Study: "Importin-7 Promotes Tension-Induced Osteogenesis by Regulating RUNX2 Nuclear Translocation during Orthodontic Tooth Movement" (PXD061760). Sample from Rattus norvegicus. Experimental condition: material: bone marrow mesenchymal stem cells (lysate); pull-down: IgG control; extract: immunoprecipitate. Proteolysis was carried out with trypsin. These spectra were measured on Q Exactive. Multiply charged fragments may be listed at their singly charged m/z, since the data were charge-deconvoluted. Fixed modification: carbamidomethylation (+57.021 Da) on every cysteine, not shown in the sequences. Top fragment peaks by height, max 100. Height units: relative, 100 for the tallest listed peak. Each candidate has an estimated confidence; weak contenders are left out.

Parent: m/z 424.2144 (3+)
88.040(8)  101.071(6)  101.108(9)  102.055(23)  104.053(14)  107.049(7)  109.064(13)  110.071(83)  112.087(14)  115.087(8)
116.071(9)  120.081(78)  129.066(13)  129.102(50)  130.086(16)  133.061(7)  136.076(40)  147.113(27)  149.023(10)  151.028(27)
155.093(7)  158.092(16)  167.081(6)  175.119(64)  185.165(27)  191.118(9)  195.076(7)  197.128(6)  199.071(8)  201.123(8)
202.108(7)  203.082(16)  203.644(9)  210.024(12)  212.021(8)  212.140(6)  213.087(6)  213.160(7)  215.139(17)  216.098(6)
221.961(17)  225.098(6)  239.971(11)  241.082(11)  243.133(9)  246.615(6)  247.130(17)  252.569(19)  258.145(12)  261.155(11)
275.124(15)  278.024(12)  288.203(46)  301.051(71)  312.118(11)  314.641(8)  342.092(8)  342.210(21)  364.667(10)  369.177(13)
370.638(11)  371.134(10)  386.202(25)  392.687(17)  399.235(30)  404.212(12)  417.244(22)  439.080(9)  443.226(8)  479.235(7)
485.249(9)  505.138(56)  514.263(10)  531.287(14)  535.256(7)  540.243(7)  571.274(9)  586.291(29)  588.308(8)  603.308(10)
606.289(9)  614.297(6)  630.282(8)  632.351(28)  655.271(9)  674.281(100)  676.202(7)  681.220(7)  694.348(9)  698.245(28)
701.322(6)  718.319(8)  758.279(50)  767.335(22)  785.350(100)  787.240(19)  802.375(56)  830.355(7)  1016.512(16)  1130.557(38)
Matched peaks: y1 at 147.113, y2 at 261.155, y4 at 485.249, y5 at 586.291, b2 at 213.160, y1-H2O at 129.102, y1-NH3 at 130.086, a2 at 185.165, immonium D at 88.040, immonium K at 101.108, immonium E at 102.055, immonium H at 110.071
Peptide: VLEDDITSHNK (high)
Modifications: none
Molecular formula: C53H87N15O21
Calculated mass: 1269.6201 Da
Share of listed intensity explained: 16%
Backbone bonds with an ion: 5 of 10
Protein match: Dystonin (Dst, A0A8I5ZQD4)
Protein's organism: Rattus norvegicus